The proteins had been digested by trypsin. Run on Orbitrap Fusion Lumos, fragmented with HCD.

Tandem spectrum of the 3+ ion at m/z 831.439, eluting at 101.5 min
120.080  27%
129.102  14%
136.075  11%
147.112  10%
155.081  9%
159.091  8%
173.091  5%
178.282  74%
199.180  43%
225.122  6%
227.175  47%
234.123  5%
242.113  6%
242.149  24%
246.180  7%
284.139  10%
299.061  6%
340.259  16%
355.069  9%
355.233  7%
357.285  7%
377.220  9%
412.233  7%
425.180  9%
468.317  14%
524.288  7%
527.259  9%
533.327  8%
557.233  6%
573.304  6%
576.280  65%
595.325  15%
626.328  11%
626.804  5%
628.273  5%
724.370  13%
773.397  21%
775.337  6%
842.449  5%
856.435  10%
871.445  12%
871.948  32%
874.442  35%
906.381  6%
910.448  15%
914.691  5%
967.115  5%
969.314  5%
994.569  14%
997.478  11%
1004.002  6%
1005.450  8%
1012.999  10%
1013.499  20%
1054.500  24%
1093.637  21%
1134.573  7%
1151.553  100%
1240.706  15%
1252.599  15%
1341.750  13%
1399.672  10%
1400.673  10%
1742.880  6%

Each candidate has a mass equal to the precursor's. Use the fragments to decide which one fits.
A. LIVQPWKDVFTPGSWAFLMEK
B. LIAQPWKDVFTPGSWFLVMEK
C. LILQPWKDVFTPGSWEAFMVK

C fits best.

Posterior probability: 0.99
Peak labels: [(120.080, "imm F"), (129.102, "y1-H2O"), (147.112, "y1"), (155.081, "int(PG)"), (159.091, "imm W"), (199.180, "a2"), (227.175, "b2"), (242.113, "int(PGS)"), (242.149, "int(LQ)"), (246.180, "y2"), (284.139, "int(PW)"), (340.259, "b3"), (355.233, "int(ILQ)"), (377.220, "y3"), (412.233, "int(PWK)"), (468.317, "b4"), (524.288, "y4"), (527.259, "int(PWKD)"), (557.233, "int(PGSWE)"), (576.280, "y10^2+"), (595.325, "y5"), (626.328, "int(PWKDV)"), (626.804, "y11^2+"), (628.273, "int(PGSWEA)"), (724.370, "y6"), (773.397, "int(PWKDVF)"), (910.448, "y7"), (994.569, "b8"), (997.478, "y8"), (1004.002, "y17-H2O^2+"), (1012.999, "y17^2+"), (1013.499, "y17^2+ isotope"), (1054.500, "y9"), (1093.637, "b9"), (1151.553, "y10"), (1240.706, "b10"), (1252.599, "y11"), (1341.750, "b11"), (1399.672, "y12"), (1400.673, "y12 isotope")]